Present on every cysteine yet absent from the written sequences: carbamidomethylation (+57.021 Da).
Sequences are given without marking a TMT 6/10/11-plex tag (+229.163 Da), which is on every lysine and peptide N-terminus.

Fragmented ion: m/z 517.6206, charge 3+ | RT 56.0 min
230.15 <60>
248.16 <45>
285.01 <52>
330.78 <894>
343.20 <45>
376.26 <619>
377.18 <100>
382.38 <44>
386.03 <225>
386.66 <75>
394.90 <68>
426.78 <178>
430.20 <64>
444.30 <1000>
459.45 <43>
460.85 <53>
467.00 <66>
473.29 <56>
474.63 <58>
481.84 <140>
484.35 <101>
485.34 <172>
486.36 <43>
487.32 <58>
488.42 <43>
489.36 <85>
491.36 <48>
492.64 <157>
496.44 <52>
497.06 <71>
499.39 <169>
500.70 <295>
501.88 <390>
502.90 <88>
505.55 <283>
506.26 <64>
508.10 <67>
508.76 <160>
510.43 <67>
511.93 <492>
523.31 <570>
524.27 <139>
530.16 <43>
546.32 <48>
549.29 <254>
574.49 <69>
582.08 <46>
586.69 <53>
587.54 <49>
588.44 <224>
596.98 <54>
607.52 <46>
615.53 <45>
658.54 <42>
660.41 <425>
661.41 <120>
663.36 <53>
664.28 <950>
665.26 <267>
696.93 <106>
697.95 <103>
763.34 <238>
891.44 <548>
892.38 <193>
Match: FGN(+0.98)DVQHFK [near certain]
Monoisotopic mass: 1549.8295 Da | Share of listed intensity explained: 65% | Backbone bonds with an ion: 6 of 8 | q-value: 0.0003 | Protein: Growth factor receptor-bound protein 2 (GRB2, P62993) | Protein positions: 101-109
Fragment assignments: 330.78 = y3++, 376.26 = y1+, 382.38 = b5++, 394.90 = y4++, 444.30 = y5++, 501.88 = y6++, 511.93 = precursor-H2O+++, 523.31 = y2+, 524.27 = y2+ 13C, 549.29 = b3+, 588.44 = b8++, 660.41 = y3+, 661.41 = y3+ 13C, 664.28 = b4+, 665.26 = b4+ 13C, 763.34 = b5+, 891.44 = b6+, 892.38 = b6+ 13C

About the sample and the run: The origin of the sample is Homo sapiens. Sample details: material: formalin-fixed paraffin-embedded tumour tissue; clinical group: soft tissue sarcoma; mixed: 10 sarcoma patient samples plus pooled reference; fraction: high-pH fraction 05. Digestion was done with trypsin. Spectra from Orbitrap Fusion Lumos, fragmentation method CID. Fragments were measured at unit resolution, so match them within 0.5 m/z.